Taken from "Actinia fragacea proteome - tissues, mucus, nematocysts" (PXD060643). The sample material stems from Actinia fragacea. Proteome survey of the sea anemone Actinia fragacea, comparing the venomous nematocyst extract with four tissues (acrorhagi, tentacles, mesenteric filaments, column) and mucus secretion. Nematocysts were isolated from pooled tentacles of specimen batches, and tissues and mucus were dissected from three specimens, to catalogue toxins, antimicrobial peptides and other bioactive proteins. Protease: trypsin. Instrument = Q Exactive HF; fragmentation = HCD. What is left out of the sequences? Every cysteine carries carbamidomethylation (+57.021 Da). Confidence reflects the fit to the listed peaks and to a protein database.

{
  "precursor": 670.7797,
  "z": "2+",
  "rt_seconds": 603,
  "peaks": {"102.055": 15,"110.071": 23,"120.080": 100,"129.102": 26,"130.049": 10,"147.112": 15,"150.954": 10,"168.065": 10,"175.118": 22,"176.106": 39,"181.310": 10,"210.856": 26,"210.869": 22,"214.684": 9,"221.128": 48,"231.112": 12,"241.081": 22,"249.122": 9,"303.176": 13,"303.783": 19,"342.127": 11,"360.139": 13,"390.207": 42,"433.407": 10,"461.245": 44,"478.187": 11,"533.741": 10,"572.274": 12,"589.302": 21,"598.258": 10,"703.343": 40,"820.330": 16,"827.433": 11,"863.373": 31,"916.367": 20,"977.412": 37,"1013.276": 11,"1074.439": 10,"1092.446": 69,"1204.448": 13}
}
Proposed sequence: FTDNCNQASQR
Match probability: 0.90
Close rivals: none found
Elemental formula: C52H81N19O21S
Theoretical neutral mass: 1339.5575 Da
Backbone bonds with an ion: 9 of 10
From protein: Uncharacterized protein LOC116304407 isoform X1 (LOC116304407, A0A6P8IS51)
Measured neutral mass: 1339.545 Da
Marked peaks:
- 175.12: y1
- 303.18: y2
- 390.21: y3
- 461.25: y4
- 589.30: y5
- 703.34: y6
- 863.37: y7
- 977.41: y8
- 1092.45: y9
- 249.12: b2
- 478.19: b4
- 572.27: y5-NH3
- 1074.44: y9-H2O
- 231.11: b2-H2O
- 221.13: a2
- 120.08: imm(F)